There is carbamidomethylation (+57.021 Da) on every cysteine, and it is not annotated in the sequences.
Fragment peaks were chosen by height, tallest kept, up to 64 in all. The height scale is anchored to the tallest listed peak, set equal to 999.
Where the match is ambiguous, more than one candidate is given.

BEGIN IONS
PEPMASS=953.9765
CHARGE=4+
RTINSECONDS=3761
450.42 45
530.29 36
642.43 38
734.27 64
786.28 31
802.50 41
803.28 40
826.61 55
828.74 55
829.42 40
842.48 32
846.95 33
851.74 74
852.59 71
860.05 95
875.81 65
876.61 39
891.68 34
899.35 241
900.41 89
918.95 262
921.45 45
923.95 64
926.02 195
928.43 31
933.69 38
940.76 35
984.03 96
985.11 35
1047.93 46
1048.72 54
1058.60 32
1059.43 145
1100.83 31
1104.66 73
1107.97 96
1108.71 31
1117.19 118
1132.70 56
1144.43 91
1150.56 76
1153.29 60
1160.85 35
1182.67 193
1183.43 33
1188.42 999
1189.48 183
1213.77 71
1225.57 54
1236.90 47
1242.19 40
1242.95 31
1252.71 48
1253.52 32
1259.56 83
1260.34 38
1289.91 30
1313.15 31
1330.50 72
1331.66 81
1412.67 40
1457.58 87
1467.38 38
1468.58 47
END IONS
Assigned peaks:
642.43,y(6)
899.35,y(8)
1059.43,y(9)
1188.42,y(10)
1259.56,y(11)
1330.50,y(12)
734.27,y(13)^2
984.03,y(17)^2
1047.93,y(18)^2
1104.66,y(19)^2
1225.57,y(21)^2
923.95,b(15)^2
1117.19,b(18)^2
1242.19,b(20)^2
1313.15,b(22)^2
918.95,b(23)^3
1457.58,b(24)^2
1107.97,b(18)-18^2
860.05,b(14)^2 or y(22)^3
1144.43,y(29)-18^3 or y(29)-17^3
900.41,y(8) iso1
1189.48,y(10) iso1
Top candidate: IHNQNNEQAWKEILKWEALHAAECPCGPSLIR (99%)
PTMs: only the fixed ones | Formula: C167H258N50O49S2 | Monoisotopic mass: 3811.8675 Da | Precursor mass error: +2.5 ppm | Protein: Holocytochrome c-type synthase (HCCS, P53701) | Measured neutral mass: 3811.877 Da

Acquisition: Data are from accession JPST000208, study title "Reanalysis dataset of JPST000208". The sample under study is from Homo sapiens. Conditions of this sample: material: cultured cells; health: colorectal cancer; mixed cell lines: SW480 (non-metastatic) and SW620 (metastatic). The proteins were cleaved with trypsin. Analysis was carried out on LTQ Orbitrap Velos. Fragment masses are of low resolution, good to about 0.5 m/z.